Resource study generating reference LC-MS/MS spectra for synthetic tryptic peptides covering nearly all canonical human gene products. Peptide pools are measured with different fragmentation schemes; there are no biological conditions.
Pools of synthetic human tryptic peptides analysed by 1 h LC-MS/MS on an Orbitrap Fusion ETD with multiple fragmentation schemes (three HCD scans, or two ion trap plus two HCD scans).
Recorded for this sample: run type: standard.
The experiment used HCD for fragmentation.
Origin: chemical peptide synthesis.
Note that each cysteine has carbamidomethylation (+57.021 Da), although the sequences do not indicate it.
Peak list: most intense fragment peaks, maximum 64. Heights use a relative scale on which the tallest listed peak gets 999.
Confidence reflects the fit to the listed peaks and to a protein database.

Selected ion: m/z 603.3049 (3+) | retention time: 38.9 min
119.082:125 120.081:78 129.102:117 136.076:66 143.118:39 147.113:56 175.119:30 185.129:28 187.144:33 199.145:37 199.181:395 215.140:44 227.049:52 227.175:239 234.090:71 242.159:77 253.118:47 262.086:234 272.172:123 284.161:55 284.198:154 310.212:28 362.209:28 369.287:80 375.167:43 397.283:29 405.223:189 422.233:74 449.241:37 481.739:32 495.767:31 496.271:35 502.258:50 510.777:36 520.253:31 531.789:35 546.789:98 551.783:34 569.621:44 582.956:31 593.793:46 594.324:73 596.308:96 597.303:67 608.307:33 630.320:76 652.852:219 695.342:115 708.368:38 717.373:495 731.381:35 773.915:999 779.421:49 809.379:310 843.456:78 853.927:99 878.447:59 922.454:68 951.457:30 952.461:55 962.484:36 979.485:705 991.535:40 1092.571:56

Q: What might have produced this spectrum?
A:
#1 TCLELERYLQTEPR: secure

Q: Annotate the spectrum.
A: 175.12 is y1 | 272.17 is y2 | 502.26 is y4 | 630.32 is y5 | 531.79 is y8^2+ | 596.31 is y9^2+ | 652.85 is y10^2+ | 717.37 is y11^2+ | 773.92 is y12^2+ | 853.93 is y13^2+ | 569.62 is y13^3+ | 262.09 is b2 | 375.17 is b3 | 708.37 is y11-18^2+ | 695.34 is b11-18^2+ | 234.09 is a2 | 597.30 is parent-18^3+ | 136.08 is immonium Y